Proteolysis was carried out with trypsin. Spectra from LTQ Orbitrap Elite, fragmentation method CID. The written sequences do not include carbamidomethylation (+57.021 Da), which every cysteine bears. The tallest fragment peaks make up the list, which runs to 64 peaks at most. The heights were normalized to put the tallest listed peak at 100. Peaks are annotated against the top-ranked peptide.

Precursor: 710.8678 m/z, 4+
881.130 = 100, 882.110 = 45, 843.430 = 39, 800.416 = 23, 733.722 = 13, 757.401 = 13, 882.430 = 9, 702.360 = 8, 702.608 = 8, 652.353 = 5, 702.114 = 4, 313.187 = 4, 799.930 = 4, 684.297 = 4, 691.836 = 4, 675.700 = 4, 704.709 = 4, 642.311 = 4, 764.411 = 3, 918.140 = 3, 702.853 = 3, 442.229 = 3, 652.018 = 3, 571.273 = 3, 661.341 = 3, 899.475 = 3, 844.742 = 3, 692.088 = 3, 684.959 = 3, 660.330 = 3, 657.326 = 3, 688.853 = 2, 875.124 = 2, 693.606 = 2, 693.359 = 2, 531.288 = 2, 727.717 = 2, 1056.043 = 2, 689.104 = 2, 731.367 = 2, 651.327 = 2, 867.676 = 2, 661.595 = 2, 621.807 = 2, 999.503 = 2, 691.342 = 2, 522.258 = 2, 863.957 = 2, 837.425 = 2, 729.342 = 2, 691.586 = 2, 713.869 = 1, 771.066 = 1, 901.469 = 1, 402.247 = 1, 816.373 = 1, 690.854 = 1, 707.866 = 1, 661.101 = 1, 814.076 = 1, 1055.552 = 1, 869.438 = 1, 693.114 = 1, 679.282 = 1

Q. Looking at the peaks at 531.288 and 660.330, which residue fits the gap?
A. Taking the difference yields 129.042, in agreement with glutamate (E), residue mass 129.043.

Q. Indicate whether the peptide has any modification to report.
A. The answer is no.

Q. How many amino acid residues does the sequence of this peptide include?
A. The peptide has 26 residues.

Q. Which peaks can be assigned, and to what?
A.
y3	402.247
y4	531.288
y5	660.330
y6	731.367
y8	901.469
y11++	651.327
y12++	707.866
y13++	764.411
y14++	799.930
y15++	863.957
y16++	899.475
y17+++	652.018
y18+++	675.700
y19+++	704.709
y20+++	733.722
y21+++	757.401
y22+++	800.416
y23+++	843.430
y24+++	881.130
y25++++	693.114
b3	313.187
b4	442.229
b5	571.273
b6	642.311
b7	729.342
b8	816.373
b10++	522.258
b12++	621.807
b13++	657.326
b14++	713.869
b20++	1055.552
b21+++	727.717
y17+++ 13C	652.353
y25++++ 13C	693.359
y25++++ 13C2	693.606

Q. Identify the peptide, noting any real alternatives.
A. AQLEEASSARAQALLERDGLAEEVQR, probability 0.99